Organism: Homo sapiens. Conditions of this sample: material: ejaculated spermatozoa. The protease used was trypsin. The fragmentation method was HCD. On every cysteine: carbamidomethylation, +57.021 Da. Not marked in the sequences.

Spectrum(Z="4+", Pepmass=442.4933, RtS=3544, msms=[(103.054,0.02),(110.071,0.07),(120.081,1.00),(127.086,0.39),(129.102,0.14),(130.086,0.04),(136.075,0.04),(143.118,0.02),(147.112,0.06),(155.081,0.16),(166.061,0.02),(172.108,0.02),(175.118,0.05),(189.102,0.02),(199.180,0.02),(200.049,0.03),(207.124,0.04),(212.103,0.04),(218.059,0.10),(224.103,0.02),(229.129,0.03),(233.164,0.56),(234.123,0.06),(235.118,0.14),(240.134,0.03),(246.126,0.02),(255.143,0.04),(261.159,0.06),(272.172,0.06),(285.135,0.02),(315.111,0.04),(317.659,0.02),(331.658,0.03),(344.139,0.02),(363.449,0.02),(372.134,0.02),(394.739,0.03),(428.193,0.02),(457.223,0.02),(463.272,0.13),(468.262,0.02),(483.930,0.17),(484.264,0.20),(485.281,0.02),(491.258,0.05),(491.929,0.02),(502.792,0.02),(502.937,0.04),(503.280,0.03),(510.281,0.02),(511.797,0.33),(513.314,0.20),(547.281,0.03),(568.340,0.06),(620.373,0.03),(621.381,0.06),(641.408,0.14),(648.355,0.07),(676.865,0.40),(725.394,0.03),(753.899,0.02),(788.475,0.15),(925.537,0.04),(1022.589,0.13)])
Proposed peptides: {"FIGPGCLPHFKAGLPR": 0.99}
Mods: only the fixed ones
Formula: C83H127N23O18S
Calculated monoisotopic mass: 1765.9450 Da
Precursor mass error: -0.5 ppm
Intensity explained: 84%
Cleavages seen: 12 of 15
Observed mass: 1765.944 Da
Fragment assignments: Imm-H (110.071), Imm-F (120.081), internal-GP-CO (127.086), internal-GP (155.081), y1 (175.118), internal-PH-CO (207.124), internal-GPG (212.103), internal-GC (218.059), a2 (233.164), internal-PH (235.118), y2-NH3 (255.143), b2 (261.159), y2 (272.172), internal-HF (285.135), internal-PGC (315.111), internal-GPGC (372.134), y7^2 (394.739), internal-PGCL (428.193), y8^2 (463.272), y13^3 (483.930), internal-HFKA (484.264), y14^3 (502.937), y9-NH3^2 (503.280), internal-PHFK (510.281), y9^2 (511.797), y5 (513.314), y10^2 (568.340), y6 (641.408), y11^2 (648.355), y12^2 (676.865), y13^2 (725.394), y14^2 (753.899), y7 (788.475), y8 (925.537), y9 (1022.589)